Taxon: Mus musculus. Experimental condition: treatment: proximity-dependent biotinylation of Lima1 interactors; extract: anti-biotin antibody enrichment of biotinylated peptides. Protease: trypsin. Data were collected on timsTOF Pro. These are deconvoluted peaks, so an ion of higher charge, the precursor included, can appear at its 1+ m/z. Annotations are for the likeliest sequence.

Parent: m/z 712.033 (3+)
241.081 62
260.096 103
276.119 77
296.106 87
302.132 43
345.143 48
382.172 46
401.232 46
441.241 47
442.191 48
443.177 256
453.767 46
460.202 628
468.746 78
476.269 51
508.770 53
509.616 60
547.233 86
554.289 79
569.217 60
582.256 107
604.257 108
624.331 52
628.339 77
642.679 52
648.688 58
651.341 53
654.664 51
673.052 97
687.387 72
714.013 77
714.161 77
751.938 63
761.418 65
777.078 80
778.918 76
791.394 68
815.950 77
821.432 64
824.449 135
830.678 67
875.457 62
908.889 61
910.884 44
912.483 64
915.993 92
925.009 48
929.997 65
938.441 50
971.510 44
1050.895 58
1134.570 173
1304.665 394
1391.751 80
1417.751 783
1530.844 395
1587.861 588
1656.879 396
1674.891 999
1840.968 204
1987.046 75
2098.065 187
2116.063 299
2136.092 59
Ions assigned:
276.119: y2
460.202: y4
547.233: y5
604.257: y6
1134.570: b9
624.331: b10^2+
1304.665: b11
1417.751: b12
1530.844: b13
1587.861: b14
1674.891: b15
929.997: b17^2+
1987.046: b18
345.143: y3-H2O
442.191: y4-H2O
443.177: y4-NH3
1656.879: b15-H2O
1840.968: b17-H2O
Putative peptide: HYLDQLNHILGILGSPSQE
Match probability: 99%
Mods: none | Formula: C95H148N26O30 | Bond coverage: 9 of 18 | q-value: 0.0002 | Observed mass: 2133.077 Da | Peptide ends: one end was not made by the enzyme